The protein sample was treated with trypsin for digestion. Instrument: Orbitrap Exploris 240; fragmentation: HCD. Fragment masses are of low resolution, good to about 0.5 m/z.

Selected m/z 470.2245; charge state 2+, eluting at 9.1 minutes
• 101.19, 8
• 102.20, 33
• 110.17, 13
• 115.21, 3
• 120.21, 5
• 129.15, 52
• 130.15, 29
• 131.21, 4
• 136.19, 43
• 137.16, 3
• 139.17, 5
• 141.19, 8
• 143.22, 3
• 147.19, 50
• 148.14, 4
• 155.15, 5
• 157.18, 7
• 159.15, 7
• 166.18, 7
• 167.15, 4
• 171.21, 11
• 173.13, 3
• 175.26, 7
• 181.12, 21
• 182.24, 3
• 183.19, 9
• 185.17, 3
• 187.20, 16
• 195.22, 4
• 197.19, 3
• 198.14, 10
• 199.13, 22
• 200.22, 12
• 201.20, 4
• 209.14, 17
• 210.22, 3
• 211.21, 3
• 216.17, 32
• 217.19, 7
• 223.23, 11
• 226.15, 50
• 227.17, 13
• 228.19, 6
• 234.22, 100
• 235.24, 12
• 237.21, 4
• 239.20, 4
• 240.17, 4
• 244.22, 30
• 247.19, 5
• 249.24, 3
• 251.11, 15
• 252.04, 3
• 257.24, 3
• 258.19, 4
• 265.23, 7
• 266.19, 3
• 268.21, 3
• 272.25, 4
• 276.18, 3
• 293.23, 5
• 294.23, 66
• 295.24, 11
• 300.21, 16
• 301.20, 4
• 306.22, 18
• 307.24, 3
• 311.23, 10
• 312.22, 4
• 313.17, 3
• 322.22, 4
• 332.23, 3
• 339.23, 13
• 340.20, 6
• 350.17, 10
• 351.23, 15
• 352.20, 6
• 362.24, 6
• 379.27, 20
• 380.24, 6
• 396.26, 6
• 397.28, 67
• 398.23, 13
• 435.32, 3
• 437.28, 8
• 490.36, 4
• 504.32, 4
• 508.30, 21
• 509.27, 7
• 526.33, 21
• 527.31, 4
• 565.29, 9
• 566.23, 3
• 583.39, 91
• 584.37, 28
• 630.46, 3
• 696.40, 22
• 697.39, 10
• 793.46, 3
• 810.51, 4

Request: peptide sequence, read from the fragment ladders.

The precursor ion (m/z 470.2245, charge 2+) has a neutral mass of 938.434 Da.

y series from the C-terminal end, starting value H2O + H+ (19.018):
y1 147.19: +128.17 = K/Q
y2 234.22: +87.03 = S
y3 397.28: +163.06 = Y
y4 526.33: +129.05 = E
y5 583.39: +57.06 = G
y6 696.40: +113.01 = L/I
y7 810.51: +114.11 = N
Step from the last y ion to MH+: 128.93 = E

The match is ENLGEYSK (calculated mass 938.435 Da). The masses do not tell L from I or K from Q, so that choice is not read from the ladders.

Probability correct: 99%
What each peak is: 234.22 is y2 | 583.39 is y5 | 397.28 is y3 | 129.15 is y1-H2O | 147.19 is y1 | 226.15 is b2-H2O | 136.19 is imm(Y) | 102.20 is a1 | 216.17 is a2 | 244.22 is b2 | 584.37 is y5 13C | 696.40 is y6 | 508.30 is y4-H2O | 526.33 is y4 | 379.27 is y3-H2O | 398.23 is y3 13C | 339.23 is b3-H2O | 697.39 is y6 13C | 565.29 is y5-H2O | 396.26 is b4-H2O | 810.51 is y7 | 527.31 is y4 13C